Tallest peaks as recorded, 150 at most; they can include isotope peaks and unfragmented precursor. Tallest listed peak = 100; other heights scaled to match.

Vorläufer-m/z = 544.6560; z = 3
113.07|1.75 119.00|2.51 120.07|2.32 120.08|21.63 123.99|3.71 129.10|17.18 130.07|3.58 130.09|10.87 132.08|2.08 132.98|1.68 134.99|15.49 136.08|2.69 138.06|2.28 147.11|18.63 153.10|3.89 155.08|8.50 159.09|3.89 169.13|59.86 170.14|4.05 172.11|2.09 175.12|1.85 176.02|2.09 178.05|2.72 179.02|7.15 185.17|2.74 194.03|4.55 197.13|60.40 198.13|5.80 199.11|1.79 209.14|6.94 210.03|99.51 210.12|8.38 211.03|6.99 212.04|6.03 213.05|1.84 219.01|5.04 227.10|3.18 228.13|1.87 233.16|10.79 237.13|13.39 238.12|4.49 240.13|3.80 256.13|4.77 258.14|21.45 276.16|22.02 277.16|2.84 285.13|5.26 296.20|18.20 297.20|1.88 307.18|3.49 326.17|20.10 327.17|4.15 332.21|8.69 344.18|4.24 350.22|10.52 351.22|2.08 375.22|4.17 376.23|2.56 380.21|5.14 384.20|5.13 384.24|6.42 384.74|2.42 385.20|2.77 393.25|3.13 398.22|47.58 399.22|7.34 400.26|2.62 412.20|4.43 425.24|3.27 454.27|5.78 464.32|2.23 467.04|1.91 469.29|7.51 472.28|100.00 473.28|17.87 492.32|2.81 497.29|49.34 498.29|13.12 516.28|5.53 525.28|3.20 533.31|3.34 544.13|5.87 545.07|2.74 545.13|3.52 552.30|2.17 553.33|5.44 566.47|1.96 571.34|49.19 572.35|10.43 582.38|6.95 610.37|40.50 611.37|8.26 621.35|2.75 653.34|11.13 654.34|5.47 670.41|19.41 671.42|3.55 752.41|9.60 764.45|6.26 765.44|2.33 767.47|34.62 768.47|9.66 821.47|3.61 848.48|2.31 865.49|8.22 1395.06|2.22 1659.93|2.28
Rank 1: LFHVIPGTPVVPVEK
Estimated confidence: very high, 99%
Modified residues: none; Elemental formula: C79H126N18O19; Theoretical neutral mass: 1630.9447 Da; Error: +0.9 ppm; Backbone bonds with an ion: 11 of 14; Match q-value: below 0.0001; Source protein: Uncharacterized protein (LtaPh_1311000, A0A640KBD2); Protein positions: 230-244; Organism: Leishmania tarentolae; Stretches of unproven order: L1-H3, P6-G7
Fragment matches: F immonium at 120.08 | y1-18 at 129.10 | y1-17 at 130.09 | y1 at 147.11 | PG internal at 155.08 | PV-28 internal at 169.13 | PV-28 internal+i at 170.14 | PV internal at 197.13 | PV internal+i at 198.13 | TP internal at 199.11 | HV-28 internal at 209.14 | a2 at 233.16 | HV internal at 237.13 | PGT-18 internal at 238.12 | PGT internal at 256.13 | y2-18 at 258.14 | y2 at 276.16 | y2+i at 277.16 | FH internal at 285.13 | PVV internal at 296.20 | PVV internal+i at 297.20 | PVE internal at 326.17 | PVE internal+i at 327.17 | HVI internal at 350.22 | HVI internal+i at 351.22 | y3 at 375.22 | b3-18 at 380.21 | y7(2+) at 384.24 | y7(2+)+i at 384.74 | PVVP internal at 393.25 | b3 at 398.22 | b3+i at 399.22 | VPVE internal at 425.24 | y4-18 at 454.27 | a4 at 469.29 | y4 at 472.28 | y4+i at 473.28 | PVVPV internal at 492.32 | b4 at 497.29 | b4+i at 498.29 | y5-18 at 553.33 | y5 at 571.34 | y5+i at 572.35 | a5 at 582.38 | b5 at 610.37 | b5+i at 611.37 | y6 at 670.41 | y6+i at 671.42 | b7 at 764.45 | y7 at 767.47 | y7+i at 768.47 | b8 at 865.49

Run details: Species in the dataset: Leishmania tarentolae and Trypanosoma cruzi cruzi. Proteolysis: trypsin. Acquisition was done on Q Exactive.